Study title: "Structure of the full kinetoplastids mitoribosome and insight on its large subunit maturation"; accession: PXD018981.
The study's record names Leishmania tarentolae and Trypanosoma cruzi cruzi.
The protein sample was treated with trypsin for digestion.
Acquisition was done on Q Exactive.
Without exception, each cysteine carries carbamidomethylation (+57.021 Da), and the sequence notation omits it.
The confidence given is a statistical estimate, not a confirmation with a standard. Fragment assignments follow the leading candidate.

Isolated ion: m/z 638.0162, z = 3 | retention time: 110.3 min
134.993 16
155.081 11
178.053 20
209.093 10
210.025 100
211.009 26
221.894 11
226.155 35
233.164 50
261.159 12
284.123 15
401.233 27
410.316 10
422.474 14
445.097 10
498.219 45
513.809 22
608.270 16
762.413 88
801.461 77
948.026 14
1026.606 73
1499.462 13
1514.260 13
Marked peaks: 801.461 -> y7; 401.233 -> y7++; 1026.606 -> y9 +PK; 513.809 -> y9++; 762.413 -> y14++; 261.159 -> b2 +FL; 233.164 -> a2; 155.081 -> internal PG; 226.155 -> internal PK; 284.123 -> internal PGE; 498.219 -> internal PGEVD
Possible sequences:
* FLQPGEVDPKPVSRVPF (0.90)
Elemental formula: C90H138N22O24; Monoisotopic mass: 1911.0254 Da; Mass error: +0.7 ppm; Share of listed intensity explained: 63%; Cleavages seen: 4 of 16; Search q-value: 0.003; Neutral mass: 1911.027 Da; Peptide ends: one end was not made by the enzyme; Residues whose order the peaks leave open: F1-L2, P4-D8, P9-K10, P11-F17